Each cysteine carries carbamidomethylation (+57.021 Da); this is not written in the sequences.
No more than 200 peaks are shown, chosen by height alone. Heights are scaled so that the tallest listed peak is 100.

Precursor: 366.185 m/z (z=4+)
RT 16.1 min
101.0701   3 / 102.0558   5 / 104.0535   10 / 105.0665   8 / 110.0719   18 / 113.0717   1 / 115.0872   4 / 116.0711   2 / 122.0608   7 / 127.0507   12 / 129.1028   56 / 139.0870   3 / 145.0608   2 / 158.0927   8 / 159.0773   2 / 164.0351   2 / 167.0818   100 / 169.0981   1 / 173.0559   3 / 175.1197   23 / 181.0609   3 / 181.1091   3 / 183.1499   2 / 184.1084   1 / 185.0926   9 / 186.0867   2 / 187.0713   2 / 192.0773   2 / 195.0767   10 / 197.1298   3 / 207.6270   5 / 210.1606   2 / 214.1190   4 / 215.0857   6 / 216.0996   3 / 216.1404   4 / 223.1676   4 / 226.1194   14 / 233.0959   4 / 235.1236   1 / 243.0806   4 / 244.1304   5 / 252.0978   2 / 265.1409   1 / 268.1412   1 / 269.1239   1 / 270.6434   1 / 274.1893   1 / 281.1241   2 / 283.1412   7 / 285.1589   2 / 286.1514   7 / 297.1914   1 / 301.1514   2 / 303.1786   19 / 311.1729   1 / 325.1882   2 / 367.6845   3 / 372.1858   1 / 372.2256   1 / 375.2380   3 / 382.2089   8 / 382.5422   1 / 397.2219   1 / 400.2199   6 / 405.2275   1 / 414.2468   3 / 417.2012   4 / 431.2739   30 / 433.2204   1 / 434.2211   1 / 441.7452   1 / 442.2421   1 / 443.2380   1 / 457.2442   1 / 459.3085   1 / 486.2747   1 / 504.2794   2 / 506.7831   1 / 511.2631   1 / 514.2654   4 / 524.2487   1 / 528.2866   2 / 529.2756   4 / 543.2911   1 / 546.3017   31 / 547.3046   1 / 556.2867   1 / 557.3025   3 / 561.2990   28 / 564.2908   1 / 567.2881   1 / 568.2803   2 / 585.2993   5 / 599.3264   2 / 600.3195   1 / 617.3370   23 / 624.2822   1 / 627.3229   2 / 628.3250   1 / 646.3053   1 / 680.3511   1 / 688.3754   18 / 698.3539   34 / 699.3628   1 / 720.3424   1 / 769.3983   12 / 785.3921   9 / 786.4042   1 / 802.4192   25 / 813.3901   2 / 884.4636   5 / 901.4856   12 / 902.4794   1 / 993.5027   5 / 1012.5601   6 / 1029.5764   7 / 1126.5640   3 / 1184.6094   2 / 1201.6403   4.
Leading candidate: EMGDKVNAADKQR
Confidence: confident, 99%
Cleavages seen: 11 of 12
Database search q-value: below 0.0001
Residues whose order the peaks leave open: E1-M2
Peak assignments: imm Q at 101.07, a1 at 102.06, imm M at 104.05, y1-NH3 at 158.09, y1 at 175.12, y3-NH3(2+) at 207.63, y3(2+) at 216.14, a2 at 233.10, b2-H2O at 243.08, y4-NH3(2+) at 265.14, y7(3+) at 268.14, b5(2+) at 281.12, internal-VNA at 285.16, y2-NH3 at 286.15, internal-GDK at 301.15, y2 at 303.18, internal-DKQ at 372.19, y10(3+) at 382.21, y10(3+) M+1 at 382.54, y3-NH3 at 414.25, y3 at 431.27, y8-H2O(2+) at 442.24, internal-DKVN at 457.24, y9-NH3(2+) at 506.78, y4-H2O at 528.29, y4-NH3 at 529.28, y4 at 546.30, y4 M+1 at 547.30, y10-NH3(2+) at 564.29, y5-H2O at 599.33, y5 at 617.34, y6 at 688.38, y7-NH3 at 785.39, y7 at 802.42, y8-NH3 at 884.46, y8 at 901.49, y9-NH3 at 1012.56, y9 at 1029.58, y11-NH3 at 1184.61, y11 at 1201.64
Probable second peptide in the scan: SQIAHGETVR (3+), giving b2 at 216.10, y2 at 274.19, y3 at 375.24, b4 at 400.22, y4 at 504.28, y5 at 561.30, y7 at 769.40

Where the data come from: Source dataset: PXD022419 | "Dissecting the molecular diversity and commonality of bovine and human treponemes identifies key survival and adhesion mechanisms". Conditions of this sample: material: cell pellet. The digest was prepared with trypsin. Data acquired on Q Exactive.